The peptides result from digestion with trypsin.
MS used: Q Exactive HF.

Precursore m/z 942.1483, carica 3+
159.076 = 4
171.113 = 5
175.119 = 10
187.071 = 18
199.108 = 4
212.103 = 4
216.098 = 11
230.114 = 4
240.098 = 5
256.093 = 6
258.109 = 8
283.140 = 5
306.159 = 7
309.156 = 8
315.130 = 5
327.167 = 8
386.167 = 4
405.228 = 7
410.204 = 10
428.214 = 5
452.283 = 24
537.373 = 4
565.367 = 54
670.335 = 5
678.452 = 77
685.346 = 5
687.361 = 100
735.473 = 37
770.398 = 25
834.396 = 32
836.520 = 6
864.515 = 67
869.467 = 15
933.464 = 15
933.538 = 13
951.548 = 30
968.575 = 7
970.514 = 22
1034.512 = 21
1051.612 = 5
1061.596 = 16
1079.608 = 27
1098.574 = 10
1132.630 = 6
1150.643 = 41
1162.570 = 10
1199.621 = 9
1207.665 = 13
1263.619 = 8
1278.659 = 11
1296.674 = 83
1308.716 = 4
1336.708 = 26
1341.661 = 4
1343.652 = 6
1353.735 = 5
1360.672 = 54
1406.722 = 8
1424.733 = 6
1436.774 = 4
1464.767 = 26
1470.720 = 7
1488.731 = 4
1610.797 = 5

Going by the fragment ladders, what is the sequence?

The neutral mass calculated from the precursor m/z 942.1483 and charge 3+ is 2823.423 Da.

y series (read from the C-terminus; start 19.018, water plus a proton):
y1 175.119: +156.101 = R
y2 306.159: +131.040 = M
y3 405.228: +99.069 = V
y ion 687.361: +282.133 = residues not identified by this step
y ion 834.396: +147.035 = M(+15.99)
y ion 933.464: +99.068 = V
y ion 1034.512: +101.048 = T
y ion 1162.570: +128.058 = Q
y ion 1263.619: +101.049 = T
y ion 1360.672: +97.053 = P
y ion 1488.731: +128.059 = Q
Taking the last y ion from MH+ leaves 1335.70 = residues not identified by this step

b series from the N-terminal end, starting value H+ (1.007):
b1 452.283: +451.276 = F with the terminal +304.21
b2 565.367: +113.084 = L/I
b3 678.452: +113.085 = L/I
b4 735.473: +57.021 = G
b5 864.515: +129.042 = E
b6 951.548: +87.033 = S
b7 1079.608: +128.060 = Q
b8 1150.643: +71.035 = A
b9 1207.665: +57.022 = G
b10 1336.708: +129.043 = E
b11 1464.767: +128.059 = Q

What the steps support is (tmtpro)-FLLGESQAGEQPTQTVM(ox)<282.133>VMR; they leave the rest open. Mass does not tell L from I, so L stands for either.

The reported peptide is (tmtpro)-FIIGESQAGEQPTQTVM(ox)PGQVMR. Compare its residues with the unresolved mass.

The gap of 282.133 is PGQ, calculated 282.133.
Total: 2823.422 Da calculated, 2823.423 Da from the precursor.

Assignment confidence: 0.99
Labelled peaks:
m/z 159.076: GE-CO internal
m/z 171.113: IG internal
m/z 175.119: y1
m/z 187.071: GE internal
m/z 199.108: PT internal
m/z 212.103: TQ-H2O internal
m/z 216.098: SQ internal
m/z 230.114: TQ internal
m/z 240.098: EQ-H2O internal
m/z 258.109: EQ internal
m/z 283.140: PGQ internal
m/z 306.159: y2
m/z 309.156: QPT-H2O internal
m/z 315.130: GEQ internal
m/z 327.167: QPT internal
m/z 386.167: QAGE internal
m/z 405.228: y3
m/z 428.214: PTQT internal
m/z 452.283: b1
m/z 537.373: a2
m/z 565.367: b2
m/z 670.335: y6-NH3
m/z 678.452: b3
m/z 687.361: y6
m/z 735.473: b4
m/z 770.398: y7-CH4SO
m/z 834.396: y7
m/z 836.520: a5
m/z 864.515: b5
m/z 869.467: y8-CH4SO
m/z 933.464: y8
m/z 933.538: b6-H2O
m/z 951.548: b6
m/z 970.514: y9-CH4SO
m/z 1034.512: y9
m/z 1051.612: a7
m/z 1061.596: b7-H2O
m/z 1079.608: b7
m/z 1098.574: y10-CH4SO
m/z 1132.630: b8-H2O
m/z 1150.643: b8
m/z 1162.570: y10
m/z 1199.621: y11-CH4SO
m/z 1207.665: b9
m/z 1263.619: y11
m/z 1296.674: y12-CH4SO
m/z 1308.716: a10
m/z 1336.708: b10
m/z 1343.652: y12-NH3
m/z 1360.672: y12
m/z 1424.733: y13-CH4SO
m/z 1436.774: a11
m/z 1464.767: b11
m/z 1470.720: y13-H2O
m/z 1488.731: y13
m/z 1610.797: y15-CH4SO